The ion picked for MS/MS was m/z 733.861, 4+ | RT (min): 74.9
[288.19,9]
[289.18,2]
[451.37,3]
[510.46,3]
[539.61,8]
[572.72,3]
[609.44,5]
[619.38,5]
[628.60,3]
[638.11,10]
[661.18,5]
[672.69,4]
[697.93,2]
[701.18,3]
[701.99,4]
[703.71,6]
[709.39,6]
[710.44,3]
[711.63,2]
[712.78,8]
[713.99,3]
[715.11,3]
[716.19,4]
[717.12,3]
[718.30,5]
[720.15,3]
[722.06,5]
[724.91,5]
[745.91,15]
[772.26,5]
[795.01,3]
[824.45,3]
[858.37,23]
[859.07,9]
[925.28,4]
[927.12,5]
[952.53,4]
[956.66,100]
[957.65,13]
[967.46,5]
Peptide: (tmtpro)-QGEERDPEVELEHQQC(cam)LAAFSR 90%
PTMs: a TMTpro tag on the N-terminus and carbamidomethylation on C16; Elemental formula: C117[13C]7H195N35[15N]2O43S; Monoisotopic mass: 2931.4106 Da; Matched intensity: 13%; Bonds covered: 5 of 21; Source protein: N-alpha-acetyltransferase 35, NatC auxiliary subunit (Naa35, Q6DKG0); Precursor neutral mass: 2931.415 Da; Stretches of unproven order: Q1-E3, E4-E12, C16-R22
Fragment ions: 619.38 b3, 824.45 y7, 858.37 b12++, 927.12 b13++, 952.53 y8

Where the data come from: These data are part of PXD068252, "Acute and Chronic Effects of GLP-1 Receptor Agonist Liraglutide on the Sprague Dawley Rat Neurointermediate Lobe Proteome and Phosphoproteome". In terms of species, the sample is from Rattus norvegicus. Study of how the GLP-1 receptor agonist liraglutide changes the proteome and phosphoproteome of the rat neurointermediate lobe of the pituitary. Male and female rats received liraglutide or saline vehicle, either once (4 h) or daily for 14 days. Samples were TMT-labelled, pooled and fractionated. Sample details: material: neurointermediate lobe of pituitary; strain: Sprague Dawley; fraction: 10. Proteins were proteolysed with trypsin. The fragmentation method was CID, and the measurements were made on Orbitrap Fusion Lumos. The fragment scans are low resolution (about ±0.5 m/z).